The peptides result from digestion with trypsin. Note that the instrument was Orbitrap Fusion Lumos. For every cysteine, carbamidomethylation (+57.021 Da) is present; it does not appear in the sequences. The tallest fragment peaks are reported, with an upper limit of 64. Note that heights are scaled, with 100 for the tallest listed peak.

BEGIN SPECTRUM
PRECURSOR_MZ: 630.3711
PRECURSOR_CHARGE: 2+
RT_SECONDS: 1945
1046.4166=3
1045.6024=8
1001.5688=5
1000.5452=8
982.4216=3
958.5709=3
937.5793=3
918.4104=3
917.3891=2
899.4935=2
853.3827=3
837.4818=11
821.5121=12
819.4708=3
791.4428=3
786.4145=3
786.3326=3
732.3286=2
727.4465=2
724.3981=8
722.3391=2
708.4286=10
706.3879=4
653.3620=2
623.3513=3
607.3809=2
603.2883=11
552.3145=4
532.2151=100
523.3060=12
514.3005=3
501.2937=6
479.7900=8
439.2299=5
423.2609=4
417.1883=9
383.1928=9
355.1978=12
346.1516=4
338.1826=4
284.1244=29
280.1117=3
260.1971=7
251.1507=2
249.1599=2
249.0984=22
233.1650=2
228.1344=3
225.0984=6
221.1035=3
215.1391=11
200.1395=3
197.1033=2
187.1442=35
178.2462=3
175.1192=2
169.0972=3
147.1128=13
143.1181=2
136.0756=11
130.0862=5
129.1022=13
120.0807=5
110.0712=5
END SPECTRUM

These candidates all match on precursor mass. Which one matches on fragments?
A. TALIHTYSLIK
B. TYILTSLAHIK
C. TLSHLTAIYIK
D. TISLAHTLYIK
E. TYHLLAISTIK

TLSHLTAIYIK, listed as C.

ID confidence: confident
Annotation: imm(H) 110.0712, y1-H2O 129.1022, y1-NH3 130.0862, imm(Y) 136.0756, y1 147.1128, a2 187.1442, b2 215.1391, y2 260.1971, int. LSH 338.1826, y3 423.2609, b4 439.2299, y8++ 479.7900, y9-H2O++ 514.3005, y9++ 523.3060, b5 552.3145, y5 607.3809, b6 653.3620, b7-H2O 706.3879, y6 708.4286, b7 724.3981, b8-H2O 819.4708, y7 821.5121, b8 837.4818, y8 958.5709, b9 1000.5452, y9 1045.6024